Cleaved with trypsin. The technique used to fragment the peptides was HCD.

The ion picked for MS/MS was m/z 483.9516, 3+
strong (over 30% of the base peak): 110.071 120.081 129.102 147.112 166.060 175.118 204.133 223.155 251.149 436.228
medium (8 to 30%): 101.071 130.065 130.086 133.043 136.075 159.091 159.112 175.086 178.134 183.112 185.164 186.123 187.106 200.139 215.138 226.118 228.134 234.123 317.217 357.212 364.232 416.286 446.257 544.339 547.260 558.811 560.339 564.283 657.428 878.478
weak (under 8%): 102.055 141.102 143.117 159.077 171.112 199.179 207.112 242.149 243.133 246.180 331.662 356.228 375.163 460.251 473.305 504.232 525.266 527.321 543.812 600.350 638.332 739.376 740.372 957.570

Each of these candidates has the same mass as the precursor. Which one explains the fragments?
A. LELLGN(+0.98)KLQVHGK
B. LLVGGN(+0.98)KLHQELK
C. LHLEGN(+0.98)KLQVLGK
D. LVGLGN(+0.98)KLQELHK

LHLEGN(+0.98)KLQVLGK, labeled C. b and y ion matches: 3 for A, 1 for B, 12 for C and 1 for D.

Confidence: high
Matched peaks:
101.071 → imm(Q)
102.055 → imm(E)
110.071 → imm(H)
129.102 → y1-18
130.086 → y1-17
147.112 → y1
159.112 → y3^2
186.123 → y2-18
187.106 → y2-17
204.133 → y2
223.155 → a2
251.149 → b2
317.217 → y3
357.212 → int. N(+0.98)KL
364.232 → b3
416.286 → y4
446.257 → y12^3
527.321 → y5-17
543.812 → y10^2
544.339 → y5
600.350 → y11^2
657.428 → y6
957.570 → y9